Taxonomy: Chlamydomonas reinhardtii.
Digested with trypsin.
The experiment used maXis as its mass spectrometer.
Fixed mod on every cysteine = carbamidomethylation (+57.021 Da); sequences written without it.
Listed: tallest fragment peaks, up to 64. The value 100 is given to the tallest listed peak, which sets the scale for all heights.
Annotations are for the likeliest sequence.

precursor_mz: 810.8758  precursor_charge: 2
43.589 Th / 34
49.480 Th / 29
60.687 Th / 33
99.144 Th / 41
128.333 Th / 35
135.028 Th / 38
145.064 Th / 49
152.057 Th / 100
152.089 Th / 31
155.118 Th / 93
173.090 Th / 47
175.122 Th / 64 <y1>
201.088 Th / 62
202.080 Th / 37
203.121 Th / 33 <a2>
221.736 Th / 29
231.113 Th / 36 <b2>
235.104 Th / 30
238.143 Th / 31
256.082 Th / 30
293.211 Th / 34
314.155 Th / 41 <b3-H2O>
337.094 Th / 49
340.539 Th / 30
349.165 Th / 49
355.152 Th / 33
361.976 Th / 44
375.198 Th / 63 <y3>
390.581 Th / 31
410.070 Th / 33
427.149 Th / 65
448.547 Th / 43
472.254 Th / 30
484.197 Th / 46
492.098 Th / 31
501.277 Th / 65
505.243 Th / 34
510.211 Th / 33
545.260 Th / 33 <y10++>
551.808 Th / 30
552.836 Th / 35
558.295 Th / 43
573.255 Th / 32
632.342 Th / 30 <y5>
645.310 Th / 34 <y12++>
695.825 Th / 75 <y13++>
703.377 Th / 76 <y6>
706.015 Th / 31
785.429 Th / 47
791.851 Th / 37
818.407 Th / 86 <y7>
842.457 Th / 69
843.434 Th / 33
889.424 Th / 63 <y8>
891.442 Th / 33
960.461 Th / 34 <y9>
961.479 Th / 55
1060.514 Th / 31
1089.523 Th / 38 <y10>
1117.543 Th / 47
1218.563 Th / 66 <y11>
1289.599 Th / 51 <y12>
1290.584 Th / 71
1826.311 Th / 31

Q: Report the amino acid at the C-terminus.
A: Residue: arginine (R).

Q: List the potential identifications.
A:
1) VMTAEEAADAKEAER	high

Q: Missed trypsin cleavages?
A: After K11; 1 in total.

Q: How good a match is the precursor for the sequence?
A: A theoretical m/z of 810.8803 puts the error at -5.6 ppm.

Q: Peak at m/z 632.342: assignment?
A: The ion observed at m/z 632.342 is y5. It represents the last 5 residues (KEAER), charge 1+.